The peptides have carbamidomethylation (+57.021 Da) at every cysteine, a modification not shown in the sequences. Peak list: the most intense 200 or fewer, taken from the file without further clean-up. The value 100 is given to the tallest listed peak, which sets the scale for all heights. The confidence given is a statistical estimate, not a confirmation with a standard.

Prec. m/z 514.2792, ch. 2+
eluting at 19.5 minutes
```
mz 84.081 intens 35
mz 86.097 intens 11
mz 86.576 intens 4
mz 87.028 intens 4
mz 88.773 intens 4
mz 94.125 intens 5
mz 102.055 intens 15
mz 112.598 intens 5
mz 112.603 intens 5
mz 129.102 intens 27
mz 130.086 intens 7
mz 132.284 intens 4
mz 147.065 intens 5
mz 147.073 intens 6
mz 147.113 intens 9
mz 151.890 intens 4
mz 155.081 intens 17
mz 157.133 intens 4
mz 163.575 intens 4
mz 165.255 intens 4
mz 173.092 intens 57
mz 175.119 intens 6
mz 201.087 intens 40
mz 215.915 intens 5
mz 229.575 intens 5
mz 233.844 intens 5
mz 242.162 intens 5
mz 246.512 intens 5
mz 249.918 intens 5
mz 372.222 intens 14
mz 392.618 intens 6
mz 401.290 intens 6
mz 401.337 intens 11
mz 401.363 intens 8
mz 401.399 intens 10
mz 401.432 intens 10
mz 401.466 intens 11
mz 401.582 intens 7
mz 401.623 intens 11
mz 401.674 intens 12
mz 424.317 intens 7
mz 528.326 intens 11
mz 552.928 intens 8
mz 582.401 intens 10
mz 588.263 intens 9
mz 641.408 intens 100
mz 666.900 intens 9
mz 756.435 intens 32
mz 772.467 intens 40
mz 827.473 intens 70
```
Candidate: AEADLRPAGK [secure]
PTMs: none; Elemental formula: C43H74N14O15; Precursor mass error: -1.9 ppm; Backbone bonds with an ion: 6 of 9; Stretches of unproven order: A1-E2, P7-G9
Interpreted peaks: 84.08 -> K-NH3 immonium, 86.10 -> L/I immonium, 102.06 -> E immonium, 129.10 -> y1-H2O, 130.09 -> y1-NH3, 147.11 -> y1, 173.09 -> a2, 201.09 -> b2, 372.22 -> y4, 528.33 -> y5, 641.41 -> y6, 756.44 -> y7, 827.47 -> y8

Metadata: Taxon: Schistosoma mansoni. Recorded for this sample: material: esophageal fragment of adult worm; time: adult, 45 days after mouse infection. Digestion of the proteins employed trypsin. Source instrument: Q Exactive HF.